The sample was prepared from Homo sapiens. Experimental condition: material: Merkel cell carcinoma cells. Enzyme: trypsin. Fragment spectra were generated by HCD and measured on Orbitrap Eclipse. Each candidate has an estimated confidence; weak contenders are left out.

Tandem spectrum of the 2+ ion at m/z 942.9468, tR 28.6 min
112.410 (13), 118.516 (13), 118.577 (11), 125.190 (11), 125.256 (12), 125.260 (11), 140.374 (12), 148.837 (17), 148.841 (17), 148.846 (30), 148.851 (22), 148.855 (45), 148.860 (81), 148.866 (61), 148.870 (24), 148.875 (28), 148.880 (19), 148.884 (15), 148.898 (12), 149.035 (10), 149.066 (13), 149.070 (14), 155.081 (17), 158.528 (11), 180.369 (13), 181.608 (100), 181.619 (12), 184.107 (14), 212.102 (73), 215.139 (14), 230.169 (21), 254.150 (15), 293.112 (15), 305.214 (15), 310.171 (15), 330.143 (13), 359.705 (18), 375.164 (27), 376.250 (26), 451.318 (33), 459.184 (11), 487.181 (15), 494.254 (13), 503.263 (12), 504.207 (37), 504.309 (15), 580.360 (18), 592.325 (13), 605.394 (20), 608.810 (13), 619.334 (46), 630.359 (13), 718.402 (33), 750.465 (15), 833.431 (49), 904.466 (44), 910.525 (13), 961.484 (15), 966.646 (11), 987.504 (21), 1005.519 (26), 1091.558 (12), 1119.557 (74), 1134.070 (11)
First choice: [+304.2071]-AQDVDATNPNYEIM
Estimated confidence: almost certain
Modified residues: a TMTpro tag on the N-terminus | Formula: C74[13C]7H126N18[15N]2O29S | Explained intensity: 28% | Bond coverage: 8 of 13 | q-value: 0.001 | Termini: one end was not made by the enzyme | Residues whose order the peaks leave open: P9-M14
Matched peaks: 376.25 b1, 504.31 b2, 619.33 b3, 718.40 b4, 833.43 b5, 904.47 b6, 1005.52 b7, 1119.56 b8, 987.50 b7-H2O, 1091.56 a8, 375.16 int PNY, 504.21 int PNYE, 305.21 tag ion